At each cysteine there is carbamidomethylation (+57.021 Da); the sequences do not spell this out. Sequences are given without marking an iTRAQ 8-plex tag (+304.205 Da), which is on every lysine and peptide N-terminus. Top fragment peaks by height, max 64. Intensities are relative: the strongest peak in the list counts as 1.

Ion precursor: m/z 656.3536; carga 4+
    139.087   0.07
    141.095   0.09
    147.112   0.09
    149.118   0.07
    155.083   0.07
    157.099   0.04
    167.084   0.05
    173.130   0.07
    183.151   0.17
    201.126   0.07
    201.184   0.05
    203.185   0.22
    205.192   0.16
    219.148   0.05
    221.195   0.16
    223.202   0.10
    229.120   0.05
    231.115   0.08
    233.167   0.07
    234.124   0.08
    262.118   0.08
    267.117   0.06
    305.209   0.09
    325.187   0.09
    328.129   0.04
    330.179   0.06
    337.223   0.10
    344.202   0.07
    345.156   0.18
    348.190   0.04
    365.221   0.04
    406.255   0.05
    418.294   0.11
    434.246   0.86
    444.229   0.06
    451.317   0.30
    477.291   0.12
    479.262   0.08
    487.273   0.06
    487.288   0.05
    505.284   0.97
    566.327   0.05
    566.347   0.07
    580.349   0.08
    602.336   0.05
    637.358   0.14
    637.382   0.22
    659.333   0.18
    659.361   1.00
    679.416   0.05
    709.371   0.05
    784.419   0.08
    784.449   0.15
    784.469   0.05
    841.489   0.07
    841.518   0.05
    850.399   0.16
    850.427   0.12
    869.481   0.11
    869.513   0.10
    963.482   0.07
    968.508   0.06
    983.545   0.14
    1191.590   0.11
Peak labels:
ion	m/z
y1 +K	451.317
y3 +GE	637.382
y4 +F	784.449
b2 +EA	505.284
b3 +P	602.336
b4 +G	659.361
b6 +PI	869.513
b7 +N	983.545
b2-H2O	487.288
a1	406.255
a2	477.291
int(PIN)	325.187
int(FTV-H2O)	330.179
int(FTV)	348.190
int(PGPIN)	479.262
Plausible peptides:
1. EAPGPINFTVFLTM(+15.99)FGEK 90%
Elemental formula: C108[13C]14H188N26[15N]2O33S
Precursor mass error: -6.5 ppm
Explained intensity: 41%
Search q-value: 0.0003
Precursor neutral mass: 2621.385 Da

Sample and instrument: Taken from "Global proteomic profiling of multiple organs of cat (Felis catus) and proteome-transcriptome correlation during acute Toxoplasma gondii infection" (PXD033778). Material from Felis catus was analysed. The digesting enzyme was trypsin. Acquisition instrument: TripleTOF 5600.